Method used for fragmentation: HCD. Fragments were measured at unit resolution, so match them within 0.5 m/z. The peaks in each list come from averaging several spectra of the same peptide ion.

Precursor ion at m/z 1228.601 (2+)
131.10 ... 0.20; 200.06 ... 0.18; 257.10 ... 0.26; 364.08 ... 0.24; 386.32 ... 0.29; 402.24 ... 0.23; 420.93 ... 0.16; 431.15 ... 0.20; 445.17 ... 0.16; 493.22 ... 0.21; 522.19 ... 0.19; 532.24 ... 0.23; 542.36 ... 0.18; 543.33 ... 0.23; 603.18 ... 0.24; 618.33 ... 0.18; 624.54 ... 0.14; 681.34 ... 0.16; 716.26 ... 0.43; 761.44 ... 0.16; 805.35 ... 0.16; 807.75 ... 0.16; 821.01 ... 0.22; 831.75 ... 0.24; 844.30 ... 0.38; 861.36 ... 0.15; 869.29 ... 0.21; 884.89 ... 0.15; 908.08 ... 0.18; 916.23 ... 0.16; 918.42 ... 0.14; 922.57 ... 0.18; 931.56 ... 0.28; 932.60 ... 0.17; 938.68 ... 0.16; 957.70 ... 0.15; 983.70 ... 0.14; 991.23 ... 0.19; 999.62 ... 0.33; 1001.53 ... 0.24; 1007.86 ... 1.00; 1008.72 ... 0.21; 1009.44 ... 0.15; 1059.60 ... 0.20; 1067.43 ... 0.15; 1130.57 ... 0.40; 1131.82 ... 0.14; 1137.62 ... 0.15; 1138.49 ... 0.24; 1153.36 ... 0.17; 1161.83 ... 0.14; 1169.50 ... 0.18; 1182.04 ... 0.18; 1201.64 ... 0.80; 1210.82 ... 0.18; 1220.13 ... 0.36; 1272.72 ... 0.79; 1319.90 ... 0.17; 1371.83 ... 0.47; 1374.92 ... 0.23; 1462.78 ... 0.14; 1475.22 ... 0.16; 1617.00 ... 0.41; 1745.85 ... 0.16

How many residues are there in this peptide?
A total of 23 residues.

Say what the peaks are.
532.24 y(4), 603.18 y(5), 716.26 y(6), 844.30 y(7), 931.56 y(8), 1059.60 y(9), 1130.57 y(10), 1201.64 y(11), 1272.72 y(12), 1371.83 y(13), 1745.85 y(17), 364.08 b(3), 624.54 b(5), 257.10 y(2)-H2O, 908.08 y(18)-H2O++, 1067.43 b(10)-H2O, 932.60 y(8) isotope

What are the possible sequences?
YLSIFSDGDSVAAAQSQLAEQQK
Confidence: confident

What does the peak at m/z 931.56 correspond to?
The peak at m/z 931.56 is the ion y(8), which here means the last 8 residues (SQLAEQQK), charge 1+.

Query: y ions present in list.
y4, y5, y6, y7, y8, y9, y10, y11, y12, y13 and y17.

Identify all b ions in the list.
b3 and b5.

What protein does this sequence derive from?
Cellulose synthase operon protein C (bcsC, P37650), residues 241 to 263.